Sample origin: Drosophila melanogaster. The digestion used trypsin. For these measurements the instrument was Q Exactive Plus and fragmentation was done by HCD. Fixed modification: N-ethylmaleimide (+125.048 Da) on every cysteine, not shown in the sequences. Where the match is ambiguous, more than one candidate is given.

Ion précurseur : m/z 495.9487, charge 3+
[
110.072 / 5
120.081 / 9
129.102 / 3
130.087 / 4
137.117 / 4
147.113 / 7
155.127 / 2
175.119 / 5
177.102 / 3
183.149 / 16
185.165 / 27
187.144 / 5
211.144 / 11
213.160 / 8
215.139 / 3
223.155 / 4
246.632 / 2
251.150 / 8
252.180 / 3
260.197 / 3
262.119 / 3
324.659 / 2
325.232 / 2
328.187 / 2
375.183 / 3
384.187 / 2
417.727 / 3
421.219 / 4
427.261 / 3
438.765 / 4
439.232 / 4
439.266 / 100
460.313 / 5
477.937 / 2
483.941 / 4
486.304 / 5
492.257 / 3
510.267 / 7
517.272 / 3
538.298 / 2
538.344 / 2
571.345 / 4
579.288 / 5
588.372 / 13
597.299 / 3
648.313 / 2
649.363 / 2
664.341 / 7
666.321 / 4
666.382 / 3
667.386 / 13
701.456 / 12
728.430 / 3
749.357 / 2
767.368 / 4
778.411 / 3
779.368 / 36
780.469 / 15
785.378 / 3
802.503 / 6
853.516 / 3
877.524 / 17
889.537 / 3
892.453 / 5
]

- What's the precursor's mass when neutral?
  It comes to 1484.824 Da, via (m/z − 1.00728) × 3.

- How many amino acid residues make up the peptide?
  Its length is 14 residues.

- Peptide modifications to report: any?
  Modifications to report: none.

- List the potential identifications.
  HISTASSTLQSLIK
Reliability: 99%
Not ruled out: none

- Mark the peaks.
  y5 588.372 | y6 701.456 | b2 251.150 | y1 147.113 | b5 510.267 | y7 802.503 | y4 460.313 | b6-H2O 579.288 | y3++ 187.144 | immonium H 110.072 | y5-NH3 571.345 | a2 223.155 | b4-H2O 421.219 | y1-NH3 130.087 | b8-H2O 767.368 | b7-H2O 666.321 | b4 439.232 | b6 597.299 | y2 260.197 | b5-H2O 492.257 | y1-H2O 129.102 | y8 889.537 | b8 785.378 | b8-H2O++ 384.187 | b5-H2O++ 246.632

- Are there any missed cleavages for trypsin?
  There are none.

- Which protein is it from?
  FI06802p (CG31120-RB, B8A3W8), residues 440 to 453 (not unique: other genes encoding it, 2).